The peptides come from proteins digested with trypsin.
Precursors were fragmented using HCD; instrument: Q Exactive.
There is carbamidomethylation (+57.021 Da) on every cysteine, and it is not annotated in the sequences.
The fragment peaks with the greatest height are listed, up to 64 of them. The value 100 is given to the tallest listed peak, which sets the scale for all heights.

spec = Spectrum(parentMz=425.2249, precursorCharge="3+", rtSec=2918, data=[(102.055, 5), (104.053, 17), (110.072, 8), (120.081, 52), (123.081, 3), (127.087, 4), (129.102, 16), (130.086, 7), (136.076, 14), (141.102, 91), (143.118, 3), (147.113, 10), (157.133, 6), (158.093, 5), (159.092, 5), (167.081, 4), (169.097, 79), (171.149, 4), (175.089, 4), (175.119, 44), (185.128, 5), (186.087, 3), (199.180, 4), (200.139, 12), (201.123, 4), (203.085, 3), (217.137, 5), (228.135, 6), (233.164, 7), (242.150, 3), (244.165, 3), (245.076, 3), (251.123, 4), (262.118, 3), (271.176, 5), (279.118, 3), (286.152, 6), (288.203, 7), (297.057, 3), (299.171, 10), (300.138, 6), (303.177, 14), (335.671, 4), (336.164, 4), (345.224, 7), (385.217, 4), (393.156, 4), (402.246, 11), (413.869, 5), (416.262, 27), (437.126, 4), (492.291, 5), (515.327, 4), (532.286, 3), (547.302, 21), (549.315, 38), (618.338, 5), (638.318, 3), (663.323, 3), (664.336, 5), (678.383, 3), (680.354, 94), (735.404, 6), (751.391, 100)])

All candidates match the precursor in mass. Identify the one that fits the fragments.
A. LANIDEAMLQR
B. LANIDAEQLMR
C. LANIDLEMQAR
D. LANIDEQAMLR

Best fit: A

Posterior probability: 99%
Peak annotations: 102.055 E immonium, 104.053 M immonium, 157.133 a2, 158.093 y1-17, 175.119 y1, 185.128 b2, 271.176 a3, 286.152 y2-17, 299.171 b3, 303.177 y2, 416.262 y3, 547.302 y4, 618.338 y5, 638.318 b6-18